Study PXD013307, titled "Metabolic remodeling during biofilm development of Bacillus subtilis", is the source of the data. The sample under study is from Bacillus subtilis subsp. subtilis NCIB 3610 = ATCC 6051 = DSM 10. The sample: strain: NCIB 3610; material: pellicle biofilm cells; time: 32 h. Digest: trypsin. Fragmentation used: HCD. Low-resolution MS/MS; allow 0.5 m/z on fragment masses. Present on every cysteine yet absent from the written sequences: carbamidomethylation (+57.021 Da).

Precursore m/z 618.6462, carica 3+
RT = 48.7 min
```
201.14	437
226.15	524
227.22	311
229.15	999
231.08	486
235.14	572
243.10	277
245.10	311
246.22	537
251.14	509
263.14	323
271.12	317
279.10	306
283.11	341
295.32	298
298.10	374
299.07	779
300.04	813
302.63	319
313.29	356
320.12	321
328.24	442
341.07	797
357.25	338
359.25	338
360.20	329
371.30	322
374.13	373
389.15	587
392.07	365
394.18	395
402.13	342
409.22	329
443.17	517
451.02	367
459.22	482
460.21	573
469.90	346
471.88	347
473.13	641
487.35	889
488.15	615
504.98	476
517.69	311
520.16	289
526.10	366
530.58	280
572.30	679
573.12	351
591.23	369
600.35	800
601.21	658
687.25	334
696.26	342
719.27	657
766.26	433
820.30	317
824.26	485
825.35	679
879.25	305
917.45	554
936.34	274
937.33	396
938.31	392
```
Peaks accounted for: b2 at 229.15, a3 at 300.04, y5 at 572.30, y6 at 719.27, y4 at 473.13, y8 at 917.45, y2 at 246.22, b4 at 443.17, y8^2 at 459.22, b3 at 328.24, a2 at 201.14, b8 at 937.33, y3 at 374.13, b6 at 687.25, y7 at 820.30, b9^2 at 517.69
Best candidate: NNVDMIYSPTFVVQAR (99%)
Chemical formula: C82H128N22O25S; Backbone bonds with an ion: 11 of 15; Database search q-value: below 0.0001; From protein: Carboxylesterase (est, O32232); Residues: 175-190; Protein's organism: Bacillus subtilis; Residues whose order the peaks leave open: M5-I6, Y7-S8, A15-R16